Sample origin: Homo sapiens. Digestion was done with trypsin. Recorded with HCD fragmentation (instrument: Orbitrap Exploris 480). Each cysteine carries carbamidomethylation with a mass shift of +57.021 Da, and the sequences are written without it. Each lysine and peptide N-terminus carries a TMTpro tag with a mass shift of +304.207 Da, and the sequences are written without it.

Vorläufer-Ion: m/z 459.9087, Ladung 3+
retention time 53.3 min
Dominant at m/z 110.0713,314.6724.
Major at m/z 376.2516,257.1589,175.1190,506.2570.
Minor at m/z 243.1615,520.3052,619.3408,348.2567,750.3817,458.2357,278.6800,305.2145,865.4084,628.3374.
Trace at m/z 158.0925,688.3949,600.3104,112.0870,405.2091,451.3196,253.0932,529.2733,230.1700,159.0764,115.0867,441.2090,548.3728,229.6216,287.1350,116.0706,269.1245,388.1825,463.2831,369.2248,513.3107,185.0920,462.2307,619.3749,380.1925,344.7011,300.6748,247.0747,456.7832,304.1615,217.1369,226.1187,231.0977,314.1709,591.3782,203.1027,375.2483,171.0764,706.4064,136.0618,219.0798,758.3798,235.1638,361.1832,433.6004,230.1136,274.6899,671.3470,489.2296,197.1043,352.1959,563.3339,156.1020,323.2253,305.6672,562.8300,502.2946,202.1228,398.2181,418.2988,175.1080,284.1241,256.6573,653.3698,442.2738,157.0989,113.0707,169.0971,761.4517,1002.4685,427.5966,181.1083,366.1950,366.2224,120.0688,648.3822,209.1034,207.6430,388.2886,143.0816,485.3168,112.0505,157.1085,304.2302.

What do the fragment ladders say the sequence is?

The uncharged mass of the precursor at m/z 459.9087 (3+) is 1376.704 Da.

Stepping through the y ions from the C-terminus, beginning from water plus a proton (19.018):
y1 175.1190: +156.1012 = R
y2 304.1615: +129.0425 = E
y3 405.2091: +101.0476 = T
y4 506.2570: +101.0479 = T
y5 619.3408: +113.0838 = L/I
y6 750.3817: +131.0409 = M
y7 865.4084: +115.0267 = D
y8 1002.4685: +137.0601 = H
Spacing between the final y ion and MH+: 375.24 = A with the terminal +304.21

Start at 1.007 (a proton) and follow the b series from the N-terminus:
b1 376.2516: +375.2443 = A with the terminal +304.21
b2 513.3107: +137.0591 = H
b3 628.3374: +115.0267 = D

Sequence matched: AHDMITTER (theoretical mass 1376.704 Da). Note that the steps do not separate L from I.

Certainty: high
What each peak is: {"110.0713": "immonium H", "314.6724": "b3++", "376.2516": "b1+", "257.1589": "b2++", "175.1190": "y1+", "506.2570": "y4+", "619.3408": "y5+", "348.2567": "a1+", "750.3817": "y6+", "305.2145": "intact tag", "865.4084": "y7+", "628.3374": "b3+", "158.0925": "y1-NH3+", "112.0870": "immonium R-NH3", "405.2091": "y3+", "253.0932": "HD internal", "287.1350": "y2-NH3+", "388.1825": "y3-NH3+", "513.3107": "b2+", "185.0920": "TT-H2O internal", "380.1925": "b4++", "247.0747": "DM internal", "304.1615": "y2+", "231.0977": "TE internal", "203.1027": "TT internal", "219.0798": "DM-CO internal", "489.2296": "y4-NH3+", "305.6672": "b3-H2O++", "175.1080": "TT-CO internal", "1002.4685": "y8+", "485.3168": "a2+", "157.1085": "y1-H2O+"}